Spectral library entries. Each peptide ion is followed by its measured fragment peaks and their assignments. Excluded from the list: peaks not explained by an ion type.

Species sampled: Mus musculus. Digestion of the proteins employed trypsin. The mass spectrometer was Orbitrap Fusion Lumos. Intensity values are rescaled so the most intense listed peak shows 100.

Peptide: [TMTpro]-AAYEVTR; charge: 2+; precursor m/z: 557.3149
    (112.087,10) (R-NH3 immonium)
    (136.076,29) (Y immonium)
    (158.092,25) (y_1-NH3)
    (175.119,100) (y_1)
    (259.140,22) (y_2-NH3)
    (276.167,11) (y_2)
    (305.215,34) (intact tag)
    (348.257,8) (a_1)
    (358.208,7) (y_3-NH3)
    (364.150,17) (AYE internal)
    (375.235,30) (y_3)
    (376.252,20) (b_1)
    (447.289,28) (b_2)
    (504.278,6) (y_4)
    (582.358,7) (a_3)
    (610.352,29) (b_3)
    (667.340,5) (y_5)
    (711.401,8) (a_4)
    (738.378,10) (y_6)
    (739.395,45) (b_4)
    (838.463,9) (b_5)
ID confidence: confident, 99%